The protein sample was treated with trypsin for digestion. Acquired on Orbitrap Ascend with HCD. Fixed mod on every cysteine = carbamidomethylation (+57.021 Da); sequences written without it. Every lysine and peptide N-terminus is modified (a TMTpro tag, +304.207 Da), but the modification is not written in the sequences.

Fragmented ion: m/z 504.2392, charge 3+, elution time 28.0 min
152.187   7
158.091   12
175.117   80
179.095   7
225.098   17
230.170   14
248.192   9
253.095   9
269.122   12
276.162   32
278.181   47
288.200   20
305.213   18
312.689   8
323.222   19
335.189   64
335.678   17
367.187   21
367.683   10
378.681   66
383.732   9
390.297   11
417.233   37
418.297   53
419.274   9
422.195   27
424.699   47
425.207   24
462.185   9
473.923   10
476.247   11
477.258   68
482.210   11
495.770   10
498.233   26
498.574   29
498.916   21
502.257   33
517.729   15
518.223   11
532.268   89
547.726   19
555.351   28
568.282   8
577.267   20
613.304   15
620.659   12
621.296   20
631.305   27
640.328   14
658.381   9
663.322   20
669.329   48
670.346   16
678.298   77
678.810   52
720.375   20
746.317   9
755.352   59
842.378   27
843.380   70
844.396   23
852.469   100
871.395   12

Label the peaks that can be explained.
175.12 y1 +R, 532.27 y4 +DIE, 669.33 y5 +H, 378.68 y6 2+ +S, 871.40 y7 +D, 517.73 y8 2+ +Y, 477.26 b2 +GD, 640.33 b3 +Y, 755.35 b4 +D, 842.38 b5 +S, 547.73 b7 2+ +HD, 158.09 y1-NH3, 498.23 precursor-H2O 3+, 498.57 precursor-NH3 3+, 305.21 intact tag

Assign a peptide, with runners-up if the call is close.
GDYDSHDIER (98%)

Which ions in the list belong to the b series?
b2, b3, b4, b5 and b7.

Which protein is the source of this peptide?
Pre-mRNA-processing-splicing factor 8 (PRPF8, Q6P2Q9, Homo sapiens), residues 1669 to 1678; the same sequence is also encoded elsewhere (other genes: 1).

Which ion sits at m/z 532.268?
m/z 532.268, ion y4, the last 4 residues (DIER), charge 1+.

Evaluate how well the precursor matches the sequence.
m/z (calc) = 504.2413; error = -4.1 ppm.